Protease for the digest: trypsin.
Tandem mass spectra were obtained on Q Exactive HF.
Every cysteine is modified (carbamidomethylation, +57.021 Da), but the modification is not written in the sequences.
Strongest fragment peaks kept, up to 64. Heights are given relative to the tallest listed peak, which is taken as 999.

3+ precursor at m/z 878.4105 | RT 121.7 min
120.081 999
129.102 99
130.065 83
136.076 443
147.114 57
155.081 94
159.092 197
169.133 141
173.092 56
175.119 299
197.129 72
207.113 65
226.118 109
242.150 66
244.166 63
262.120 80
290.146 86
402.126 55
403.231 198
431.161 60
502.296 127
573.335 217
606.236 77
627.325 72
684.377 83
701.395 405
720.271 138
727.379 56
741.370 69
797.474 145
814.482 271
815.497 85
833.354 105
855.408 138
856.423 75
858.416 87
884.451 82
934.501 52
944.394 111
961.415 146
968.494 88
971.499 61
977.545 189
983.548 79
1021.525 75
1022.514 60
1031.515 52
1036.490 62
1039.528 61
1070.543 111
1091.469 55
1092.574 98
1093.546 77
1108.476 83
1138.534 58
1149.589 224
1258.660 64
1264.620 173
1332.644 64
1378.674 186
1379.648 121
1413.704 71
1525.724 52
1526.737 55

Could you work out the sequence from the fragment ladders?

Since the precursor at m/z 878.4105 has charge 3+, its neutral mass is 2632.210 Da.

y ladder from the C-terminus, baseline water + proton = 19.018:
y1 175.119: +156.101 = R
y2 290.146: +115.027 = D
y3 403.231: +113.085 = L/I
y4 502.296: +99.065 = V
y5 573.335: +71.039 = A
y6 701.395: +128.060 = Q
y7 814.482: +113.087 = L/I
y8 977.545: +163.063 = Y
y9 1092.574: +115.029 = D
y10 1149.589: +57.015 = G
y11 1264.620: +115.031 = D
y12 1378.674: +114.054 = N
y13 1525.724: +147.050 = F
Beyond the last y ion, up to the whole peptide (MH+): 1107.49 = an unread stretch

b ions: N-terminus first, starting mass one proton (1.007):
b(n) 606.236: +605.229 = an unread stretch
b(n) 720.271: +114.035 = N
b(n) 833.354: +113.083 = L/I
b(n) 961.415: +128.061 = Q
b(n) 1108.476: +147.061 = F

Together the steps give <605.229>NLQFFNDGDYLQAVLDR, with each open stretch written as its mass. Leu and Ile weigh the same, so both are written L.

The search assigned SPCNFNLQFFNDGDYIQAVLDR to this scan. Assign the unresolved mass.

SPC(cam)NF weighs 605.227, for the gap of 605.229.
Peptide mass: 2632.202 Da (calculated).

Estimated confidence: high, 99%
Fragment annotation: 120.081 immonium F | 136.076 immonium Y | 175.119 y1 | 242.150 internal-LQ | 262.120 internal-NF | 290.146 y2 | 402.126 internal-NDGD | 403.231 y3 | 502.296 y4 | 573.335 y5 | 606.236 b5 | 684.377 y6-17 | 701.395 y6 | 720.271 b6 | 814.482 y7 | 833.354 b7 | 944.394 b8-17 | 961.415 b8 | 977.545 y8 | 1091.469 b9-17 | 1092.574 y9 | 1108.476 b9 | 1149.589 y10 | 1264.620 y11 | 1378.674 y12 | 1525.724 y13 | 1526.737 y13 M+1